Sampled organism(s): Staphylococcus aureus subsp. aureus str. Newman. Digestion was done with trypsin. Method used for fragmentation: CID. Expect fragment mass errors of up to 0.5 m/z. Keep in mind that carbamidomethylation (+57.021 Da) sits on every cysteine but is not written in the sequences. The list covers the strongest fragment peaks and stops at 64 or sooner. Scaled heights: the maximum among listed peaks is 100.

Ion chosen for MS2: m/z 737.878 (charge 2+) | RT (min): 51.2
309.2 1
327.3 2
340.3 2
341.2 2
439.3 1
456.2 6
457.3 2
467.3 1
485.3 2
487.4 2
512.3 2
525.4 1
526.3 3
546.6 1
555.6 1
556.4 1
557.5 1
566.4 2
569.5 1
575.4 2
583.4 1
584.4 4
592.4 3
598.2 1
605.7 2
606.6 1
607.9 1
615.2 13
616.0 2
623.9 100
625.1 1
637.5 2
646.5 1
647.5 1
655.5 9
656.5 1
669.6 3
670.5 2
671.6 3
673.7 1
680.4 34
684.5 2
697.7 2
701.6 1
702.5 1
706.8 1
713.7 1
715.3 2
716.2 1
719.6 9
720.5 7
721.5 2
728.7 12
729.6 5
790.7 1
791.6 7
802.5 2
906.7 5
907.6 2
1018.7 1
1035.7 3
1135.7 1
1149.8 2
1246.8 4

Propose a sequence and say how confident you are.
DLPNEDK(+8)PAFGQK(+8)
Conf.: confident, 99%

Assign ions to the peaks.
623.9  y11 2+
680.4  y12 2+
615.2  y11-H2O 2+
728.7  p-H2O 2+
655.5  y6
791.6  y7
906.7  y8
1246.8  y11
671.6  y12-H2O 2+
1035.7  y9
575.4  y10 2+
802.5  b7-H2O
1149.8  y10
907.6  y8 isotope
656.5  y6 isotope

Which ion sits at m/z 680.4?
The ion y12 2+ gives the peak at m/z 680.4; it corresponds to the last 12 residues (LPNEDKPAFGQK), charge 2+.

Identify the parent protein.
Phenylalanine--tRNA ligase alpha subunit (pheS, A6QG39), residues 50 to 62.